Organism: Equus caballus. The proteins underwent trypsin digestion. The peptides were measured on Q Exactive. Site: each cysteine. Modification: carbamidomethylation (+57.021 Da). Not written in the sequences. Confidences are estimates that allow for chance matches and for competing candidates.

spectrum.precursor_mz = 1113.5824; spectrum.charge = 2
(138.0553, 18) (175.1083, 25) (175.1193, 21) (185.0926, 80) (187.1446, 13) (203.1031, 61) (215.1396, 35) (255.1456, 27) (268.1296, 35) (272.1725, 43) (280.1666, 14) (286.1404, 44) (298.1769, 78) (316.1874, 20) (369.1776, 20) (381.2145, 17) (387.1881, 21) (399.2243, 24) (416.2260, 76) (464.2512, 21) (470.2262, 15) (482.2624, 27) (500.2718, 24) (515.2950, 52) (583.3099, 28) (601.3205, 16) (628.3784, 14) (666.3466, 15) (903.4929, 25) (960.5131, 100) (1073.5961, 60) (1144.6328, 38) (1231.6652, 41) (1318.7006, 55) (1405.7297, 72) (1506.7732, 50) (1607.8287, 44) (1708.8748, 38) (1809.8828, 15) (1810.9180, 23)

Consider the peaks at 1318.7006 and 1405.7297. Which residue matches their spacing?
Gap: 87.0291 | Match: serine (S) | Residue mass: 87.0320

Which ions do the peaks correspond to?
175.1193  y1
272.1725  y2
416.2260  y4
515.2950  y5
628.3784  y6
903.4929  y9
960.5131  y10
1073.5961  y11
1144.6328  y12
1231.6652  y13
1318.7006  y14
1405.7297  y15
1506.7732  y16
1607.8287  y17
1708.8748  y18
203.1031  b2
316.1874  b3
1810.9180  b19
255.1456  y2-NH3
185.0926  b2-H2O
298.1769  b3-H2O
399.2243  b4-H2O
500.2718  b5-H2O
601.3205  b6-H2O
175.1083  a2
187.1446  internal-TI-CO
215.1396  internal-TI

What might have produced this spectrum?
1) TTITTTTTSSSALGSSTIVGSPR (99%)

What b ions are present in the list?
b2, b3 and b19.

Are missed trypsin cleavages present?
No missed sites.

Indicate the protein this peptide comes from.
Myeloid associated differentiation marker (MYADM, F7D6J0), residues 8 to 30.